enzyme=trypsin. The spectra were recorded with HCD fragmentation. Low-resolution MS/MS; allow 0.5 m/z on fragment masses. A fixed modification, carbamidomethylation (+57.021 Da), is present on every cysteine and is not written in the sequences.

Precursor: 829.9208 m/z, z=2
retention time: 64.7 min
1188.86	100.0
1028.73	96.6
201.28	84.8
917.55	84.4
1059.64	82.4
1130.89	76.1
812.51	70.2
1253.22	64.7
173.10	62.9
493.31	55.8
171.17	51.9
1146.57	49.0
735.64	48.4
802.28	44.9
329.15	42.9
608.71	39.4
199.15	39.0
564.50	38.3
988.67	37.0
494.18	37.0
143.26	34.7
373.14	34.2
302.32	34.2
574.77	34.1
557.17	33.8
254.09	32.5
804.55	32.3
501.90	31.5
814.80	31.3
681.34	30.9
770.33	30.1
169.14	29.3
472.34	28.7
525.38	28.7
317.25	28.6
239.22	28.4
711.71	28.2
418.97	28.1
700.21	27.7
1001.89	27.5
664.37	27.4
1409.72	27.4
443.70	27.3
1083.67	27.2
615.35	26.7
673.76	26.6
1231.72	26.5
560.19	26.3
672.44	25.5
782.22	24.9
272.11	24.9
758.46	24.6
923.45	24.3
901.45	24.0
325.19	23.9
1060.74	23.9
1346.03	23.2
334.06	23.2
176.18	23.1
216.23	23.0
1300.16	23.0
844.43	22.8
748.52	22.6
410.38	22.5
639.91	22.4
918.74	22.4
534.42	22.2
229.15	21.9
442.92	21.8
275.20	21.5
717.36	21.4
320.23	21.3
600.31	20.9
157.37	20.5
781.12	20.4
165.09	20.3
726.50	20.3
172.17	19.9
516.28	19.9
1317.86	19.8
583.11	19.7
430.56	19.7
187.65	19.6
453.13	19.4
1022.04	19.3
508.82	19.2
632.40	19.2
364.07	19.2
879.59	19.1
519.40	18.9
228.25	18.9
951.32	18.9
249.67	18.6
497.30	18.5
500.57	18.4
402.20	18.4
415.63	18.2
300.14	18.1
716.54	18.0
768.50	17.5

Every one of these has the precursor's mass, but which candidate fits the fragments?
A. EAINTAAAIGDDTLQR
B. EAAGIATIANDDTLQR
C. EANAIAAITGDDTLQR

The answer is EAINTAAAIGDDTLQR, option A.

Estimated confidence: near certain, 99%
Matched peaks: [(173.10, "a_2"), (201.28, "b_2"), (410.38, "b_4-H2O"), (600.31, "b_6"), (615.35, "y_5-NH3"), (632.40, "y_5"), (673.76, "y_13(2+)"), (804.55, "y_7"), (917.55, "y_8"), (918.74, "y_8+i"), (988.67, "y_9"), (1059.64, "y_10"), (1060.74, "y_10+i"), (1130.89, "y_11"), (1231.72, "y_12")]